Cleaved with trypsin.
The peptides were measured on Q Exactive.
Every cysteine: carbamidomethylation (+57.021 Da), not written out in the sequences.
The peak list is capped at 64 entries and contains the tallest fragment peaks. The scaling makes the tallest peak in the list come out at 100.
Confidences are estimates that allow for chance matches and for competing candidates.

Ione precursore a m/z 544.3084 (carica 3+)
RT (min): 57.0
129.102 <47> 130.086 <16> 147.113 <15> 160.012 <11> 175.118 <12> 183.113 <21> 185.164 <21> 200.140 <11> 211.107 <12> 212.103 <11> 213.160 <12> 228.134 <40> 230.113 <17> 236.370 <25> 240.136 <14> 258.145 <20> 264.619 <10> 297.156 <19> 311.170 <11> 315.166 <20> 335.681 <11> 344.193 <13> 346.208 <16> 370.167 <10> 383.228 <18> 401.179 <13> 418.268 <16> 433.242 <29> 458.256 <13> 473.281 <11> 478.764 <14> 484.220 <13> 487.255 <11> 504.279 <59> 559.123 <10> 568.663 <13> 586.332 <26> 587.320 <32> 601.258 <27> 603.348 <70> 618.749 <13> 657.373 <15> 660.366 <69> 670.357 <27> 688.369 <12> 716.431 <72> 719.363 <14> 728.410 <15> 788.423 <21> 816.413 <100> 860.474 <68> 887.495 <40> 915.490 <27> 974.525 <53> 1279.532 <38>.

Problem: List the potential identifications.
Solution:
1. VRTTETQVLVASAQK (confident, 99%)

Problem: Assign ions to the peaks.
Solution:
  816.413 b7
  716.431 y7
  603.348 y6
  660.366 a6
  504.279 y5
  129.102 y1-H2O
  887.495 a8
  587.320 b5
  433.242 y4
  670.357 b6-H2O
  915.490 b8
  788.423 a7
  258.145 y2-NH3
  230.113 int(ASA)
  130.086 y1-NH3
  346.208 y3
  147.113 y1
  458.256 b8++
  688.369 b6
  212.103 int(ASA-H2O)
  335.681 b6-H2O++
  487.255 y5-NH3